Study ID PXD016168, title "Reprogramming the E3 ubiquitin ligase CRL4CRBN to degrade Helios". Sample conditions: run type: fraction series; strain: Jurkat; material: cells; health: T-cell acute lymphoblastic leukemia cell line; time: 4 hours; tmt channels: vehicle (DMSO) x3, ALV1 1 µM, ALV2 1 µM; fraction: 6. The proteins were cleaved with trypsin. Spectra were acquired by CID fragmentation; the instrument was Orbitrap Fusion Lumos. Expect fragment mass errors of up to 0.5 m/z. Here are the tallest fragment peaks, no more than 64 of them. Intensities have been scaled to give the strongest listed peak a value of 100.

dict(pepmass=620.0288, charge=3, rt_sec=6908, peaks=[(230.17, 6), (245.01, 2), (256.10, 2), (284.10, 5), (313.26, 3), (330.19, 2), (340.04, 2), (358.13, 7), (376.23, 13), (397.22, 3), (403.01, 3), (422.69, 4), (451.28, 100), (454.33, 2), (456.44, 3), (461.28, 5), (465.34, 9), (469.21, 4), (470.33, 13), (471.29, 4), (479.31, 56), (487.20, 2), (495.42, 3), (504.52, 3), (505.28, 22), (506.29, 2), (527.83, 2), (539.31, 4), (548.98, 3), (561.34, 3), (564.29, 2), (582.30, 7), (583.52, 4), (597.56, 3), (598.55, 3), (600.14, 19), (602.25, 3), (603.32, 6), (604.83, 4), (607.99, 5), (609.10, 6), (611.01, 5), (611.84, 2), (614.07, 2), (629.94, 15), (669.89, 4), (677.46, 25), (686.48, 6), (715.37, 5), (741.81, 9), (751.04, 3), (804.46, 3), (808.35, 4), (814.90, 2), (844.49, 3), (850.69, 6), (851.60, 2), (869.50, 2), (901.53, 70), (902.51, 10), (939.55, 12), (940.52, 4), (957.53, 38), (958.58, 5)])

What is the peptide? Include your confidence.
ELDELK(+229.16)PWIEK(+229.16) (prob. 99%)

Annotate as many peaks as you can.
ion	m/z
y1	376.23
y2	505.28
y4	804.46
y5	901.53
y5++	451.28
y6++	629.94
y7++	686.48
y8++	751.04
b3	358.13
b4	487.20
b5	600.14
b6	957.53
b6++	479.31
b7++	527.83
b9++	677.46
b10++	741.81
b4-H2O	469.21
b6-H2O	939.55
b6-H2O++	470.33
a3	330.19
y2 M+1	506.29
y5 M+1	902.51
b6 M+1	958.58

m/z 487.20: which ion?
The ion b4 gives the peak at m/z 487.20; it corresponds to the first 4 residues (ELDE), charge 1+.